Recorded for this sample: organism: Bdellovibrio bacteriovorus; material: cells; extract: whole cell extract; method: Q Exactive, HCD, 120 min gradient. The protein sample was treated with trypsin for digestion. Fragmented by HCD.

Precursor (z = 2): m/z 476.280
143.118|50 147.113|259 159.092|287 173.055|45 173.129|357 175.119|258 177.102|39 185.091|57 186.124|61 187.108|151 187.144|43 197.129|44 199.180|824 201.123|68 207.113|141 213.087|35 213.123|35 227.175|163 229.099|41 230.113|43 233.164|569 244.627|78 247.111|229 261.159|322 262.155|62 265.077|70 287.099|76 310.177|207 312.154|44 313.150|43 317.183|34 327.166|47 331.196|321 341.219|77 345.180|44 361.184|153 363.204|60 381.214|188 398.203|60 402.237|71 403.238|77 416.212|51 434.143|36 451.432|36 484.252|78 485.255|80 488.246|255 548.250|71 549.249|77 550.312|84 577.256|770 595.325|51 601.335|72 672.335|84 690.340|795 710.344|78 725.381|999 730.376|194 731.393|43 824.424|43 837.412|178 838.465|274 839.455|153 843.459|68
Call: LLGSSIAYK
Certainty: 95%
Formula: C44H74N10O13 | Theoretical neutral mass: 950.5437 Da | Explained intensity: 29% | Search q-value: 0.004 | Taxon: Bdellovibrio bacteriovorus | Stretches of unproven order: G3-I6
Peak assignments: 147.113 y1+, 199.180 a2+, 227.175 b2+, 310.177 y2+, 345.180 LGSS internal, 363.204 y3-H2O+, 381.214 y3+, 725.381 y7+, 838.465 y8+